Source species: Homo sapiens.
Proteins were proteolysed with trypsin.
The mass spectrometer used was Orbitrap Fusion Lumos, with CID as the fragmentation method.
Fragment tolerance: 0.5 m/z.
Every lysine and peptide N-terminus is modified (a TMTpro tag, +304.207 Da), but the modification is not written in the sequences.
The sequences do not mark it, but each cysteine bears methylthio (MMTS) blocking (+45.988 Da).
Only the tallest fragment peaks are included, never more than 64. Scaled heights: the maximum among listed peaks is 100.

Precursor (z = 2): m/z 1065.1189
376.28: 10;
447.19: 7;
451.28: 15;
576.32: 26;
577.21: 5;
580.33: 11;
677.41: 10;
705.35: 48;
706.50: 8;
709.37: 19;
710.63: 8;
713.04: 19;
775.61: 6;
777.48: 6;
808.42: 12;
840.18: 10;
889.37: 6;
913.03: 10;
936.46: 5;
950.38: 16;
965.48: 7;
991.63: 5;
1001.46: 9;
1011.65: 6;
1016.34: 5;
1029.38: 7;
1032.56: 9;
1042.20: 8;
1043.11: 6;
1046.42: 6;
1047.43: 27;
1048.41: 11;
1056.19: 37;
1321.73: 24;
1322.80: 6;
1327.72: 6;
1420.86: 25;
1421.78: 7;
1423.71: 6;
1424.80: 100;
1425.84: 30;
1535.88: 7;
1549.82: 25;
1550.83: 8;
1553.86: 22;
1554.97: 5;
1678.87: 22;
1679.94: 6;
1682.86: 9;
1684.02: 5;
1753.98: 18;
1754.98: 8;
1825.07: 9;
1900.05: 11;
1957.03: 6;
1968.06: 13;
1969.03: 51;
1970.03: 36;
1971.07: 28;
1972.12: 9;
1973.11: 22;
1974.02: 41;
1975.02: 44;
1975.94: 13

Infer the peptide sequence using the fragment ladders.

Precursor m/z 1065.1189 at 2+ works out to 2128.223 Da neutral mass.

y ladder from the C-terminus, baseline water + proton = 19.018:
y1 451.28: +432.26 = K(+304.21)
y2 580.33: +129.05 = E
y3 709.37: +129.04 = E
y4 808.42: +99.05 = V
y6 1327.72: +519.30 = a gap consistent with K(+304.21) + S
y7 1424.80: +97.08 = P
y8 1553.86: +129.06 = E
y9 1682.86: +129.00 = E
y10 1753.98: +71.12 = A
MH+ - last y ion: 375.25 = A with the terminal +304.21

We read the b series from the N-terminus, starting from a proton (1.007):
b1 376.28: +375.27 = A with the terminal +304.21
b2 447.19: +70.91 = A
b3 576.32: +129.13 = E
b4 705.35: +129.03 = E
b6 889.37: +184.02 = a gap consistent with A + L/I, or P + S
b7 1321.73: +432.36 = K(+304.21)
b8 1420.86: +99.13 = V
b9 1549.82: +128.96 = E
b10 1678.87: +129.05 = E
Difference between MH+ less water and the last b ion: 432.35 = K(+304.21)

b 889.37 plus y 1327.72 differs from the neutral mass plus two protons by 86.85 = S

matched_peptide = AAEEPSKVEEK; calculated_mass = 2128.220 Da.

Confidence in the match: very high
Peak assignments:
- b1+, 376.28
- b2+, 447.19
- y1+, 451.28
- b3+, 576.32
- b3+ isotope, 577.21
- y2+, 580.33
- a4+, 677.41
- b4+, 705.35
- b4+ isotope, 706.50
- y3+, 709.37
- y7++, 713.04
- b9++, 775.61
- y8++, 777.48
- y4+, 808.42
- b10++, 840.18
- b6+, 889.37
- prec-H2O++, 1056.19
- b7+, 1321.73
- b7+ isotope, 1322.80
- y6+, 1327.72
- b8+, 1420.86
- b8+ isotope, 1421.78
- y7+, 1424.80
- y7+ isotope, 1425.84
- y8-H2O+, 1535.88
- b9+, 1549.82
- b9+ isotope, 1550.83
- y8+, 1553.86
- y8+ isotope, 1554.97
- b10+, 1678.87
- b10+ isotope, 1679.94
- y9+, 1682.86
- y9+ isotope, 1684.02
- y10+, 1753.98
- y10+ isotope, 1754.98